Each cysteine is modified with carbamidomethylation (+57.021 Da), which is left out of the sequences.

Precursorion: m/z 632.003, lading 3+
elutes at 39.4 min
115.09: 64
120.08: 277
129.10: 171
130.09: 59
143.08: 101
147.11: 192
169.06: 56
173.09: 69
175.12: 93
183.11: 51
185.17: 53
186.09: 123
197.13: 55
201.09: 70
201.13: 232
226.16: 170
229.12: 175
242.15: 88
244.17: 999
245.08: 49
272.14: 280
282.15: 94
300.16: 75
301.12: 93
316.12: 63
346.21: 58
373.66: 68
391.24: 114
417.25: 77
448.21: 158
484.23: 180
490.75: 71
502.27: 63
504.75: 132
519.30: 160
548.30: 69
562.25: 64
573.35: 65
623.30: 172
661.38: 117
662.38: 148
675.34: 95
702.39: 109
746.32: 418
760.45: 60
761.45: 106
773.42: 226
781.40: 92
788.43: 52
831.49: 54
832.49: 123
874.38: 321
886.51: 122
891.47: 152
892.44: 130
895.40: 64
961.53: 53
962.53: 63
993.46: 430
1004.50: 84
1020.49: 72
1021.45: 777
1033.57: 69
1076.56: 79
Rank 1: AEDKHNAEILAEANQLK
How sure: 90%
Modified residues: none | Bonds covered: 8 of 16 | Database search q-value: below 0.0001 | Order taken from the database: A1-E2, K4-E8, A13-L16
Matched peaks: y1+ = 147.11; y5+ = 573.35; y6+ = 702.39; y7+ = 773.42; y8+ = 886.51; b2+ = 201.09; b3+ = 316.12; b8+ = 895.40; b8++ = 448.21; b9++ = 504.75; y1-H2O+ = 129.10; y1-NH3+ = 130.09; a2+ = 173.09
Likely co-fragmented peptide: ANDEAVLMAAQK, 2+, precursor 630.83. Ions: b2+ = 186.09; b3+ = 301.12; y3+ = 346.21; y4+ = 417.25; y5+ = 548.30; y6+ = 661.38; y7+ = 760.45; y8+ = 831.49

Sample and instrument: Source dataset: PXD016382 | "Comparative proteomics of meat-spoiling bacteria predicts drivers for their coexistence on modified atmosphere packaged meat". Recorded for this sample: material: bacterial cells; medium: meat simulation medium; time: exponential growth phase. The protease here was trypsin. The spectra come from Q Exactive HF-X, and fragmentation was by HCD.